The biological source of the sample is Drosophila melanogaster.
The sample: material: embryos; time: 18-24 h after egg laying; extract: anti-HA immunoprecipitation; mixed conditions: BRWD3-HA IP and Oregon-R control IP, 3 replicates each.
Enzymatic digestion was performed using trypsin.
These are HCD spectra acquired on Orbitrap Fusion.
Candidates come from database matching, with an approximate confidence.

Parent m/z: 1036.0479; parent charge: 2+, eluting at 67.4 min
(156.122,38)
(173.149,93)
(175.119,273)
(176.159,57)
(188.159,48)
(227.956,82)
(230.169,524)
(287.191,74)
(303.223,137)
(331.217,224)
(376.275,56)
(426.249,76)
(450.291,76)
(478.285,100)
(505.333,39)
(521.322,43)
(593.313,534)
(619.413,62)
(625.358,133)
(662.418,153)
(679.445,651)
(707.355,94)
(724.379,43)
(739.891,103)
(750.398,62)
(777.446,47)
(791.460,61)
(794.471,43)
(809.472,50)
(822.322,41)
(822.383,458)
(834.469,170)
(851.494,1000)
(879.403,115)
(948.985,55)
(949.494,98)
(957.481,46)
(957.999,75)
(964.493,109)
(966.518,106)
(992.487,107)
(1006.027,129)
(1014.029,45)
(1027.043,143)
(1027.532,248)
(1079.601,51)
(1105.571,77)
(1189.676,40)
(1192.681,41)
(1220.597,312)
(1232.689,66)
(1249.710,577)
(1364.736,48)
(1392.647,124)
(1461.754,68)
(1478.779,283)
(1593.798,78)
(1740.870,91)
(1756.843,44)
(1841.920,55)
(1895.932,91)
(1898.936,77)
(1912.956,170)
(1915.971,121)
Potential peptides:
  [TMT6plex]-TFDNDGLIDGDK[TMT6plex]FR (prob. 0.99)
Modifications: a TMT 6/10/11-plex tag on the N-terminus and a TMT 6/10/11-plex tag on K12
Chemical formula: C86[13C]8H145N21[15N]2O29
Monoisotopic mass: 2070.0788 Da
Precursor error: +1.2 ppm
Explained intensity: 81%
Backbone bonds with an ion: 12 of 13
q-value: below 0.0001
Measured neutral mass: 2070.081 Da
Residues whose order the peaks leave open: K12-F13
Assignments: 175.119 (y1); 230.169 (whole tag); 303.223 (a1); 331.217 (b1); 450.291 (a2); 478.285 (b2); 505.333 (K[TMT6plex]F internal); 593.313 (b3); 625.358 (y9^2); 662.418 (y3-NH3); 679.445 (y3); 707.355 (b4); 739.891 (y11^2); 777.446 (y4-NH3); 794.471 (y4); 822.383 (b5); 834.469 (y5-NH3); 851.494 (y5); 879.403 (b6); 948.985 (b13^2); 949.494 (y6-NH3); 964.493 (a7); 966.518 (y6); 992.487 (b7); 1027.043 (p-H2O^2); 1027.532 (p-NH3^2); 1079.601 (y7); 1105.571 (b8); 1192.681 (y8); 1220.597 (b9); 1232.689 (y9-NH3); 1249.710 (y9); 1364.736 (y10); 1392.647 (b11); 1461.754 (y11-NH3); 1478.779 (y11); 1593.798 (y12); 1740.870 (y13)